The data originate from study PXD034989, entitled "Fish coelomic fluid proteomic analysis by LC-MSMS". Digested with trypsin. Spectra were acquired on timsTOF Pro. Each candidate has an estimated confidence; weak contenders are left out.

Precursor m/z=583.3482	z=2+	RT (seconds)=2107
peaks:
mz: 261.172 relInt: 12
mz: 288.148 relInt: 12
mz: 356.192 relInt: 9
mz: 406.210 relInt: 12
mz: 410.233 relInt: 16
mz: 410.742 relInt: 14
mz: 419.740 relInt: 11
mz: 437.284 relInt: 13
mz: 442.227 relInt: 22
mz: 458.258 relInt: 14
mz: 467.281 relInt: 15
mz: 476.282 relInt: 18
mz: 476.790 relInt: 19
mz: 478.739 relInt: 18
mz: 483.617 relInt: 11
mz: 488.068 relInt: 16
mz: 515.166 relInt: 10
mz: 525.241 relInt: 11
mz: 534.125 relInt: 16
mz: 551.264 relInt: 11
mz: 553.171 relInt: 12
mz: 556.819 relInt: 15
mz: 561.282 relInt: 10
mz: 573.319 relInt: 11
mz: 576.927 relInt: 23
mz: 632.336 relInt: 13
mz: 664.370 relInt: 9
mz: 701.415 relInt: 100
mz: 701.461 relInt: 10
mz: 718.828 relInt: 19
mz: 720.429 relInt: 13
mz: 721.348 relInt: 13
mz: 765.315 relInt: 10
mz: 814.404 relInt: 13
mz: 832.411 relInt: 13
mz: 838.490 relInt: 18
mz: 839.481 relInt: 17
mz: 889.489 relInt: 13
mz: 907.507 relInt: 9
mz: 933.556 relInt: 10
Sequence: TILHPSVASLK (confidence 0.90)
PTMs: none; Chemical formula: C53H92N14O15; Mass error: -4.1 ppm; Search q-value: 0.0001; Neutral mass: 1164.682 Da
Fragment annotation: y7+ (701.415), y8++ (419.740), y9++ (476.282), b8++ (410.233), y9-H2O++ (467.281), internal PSVAS (442.227)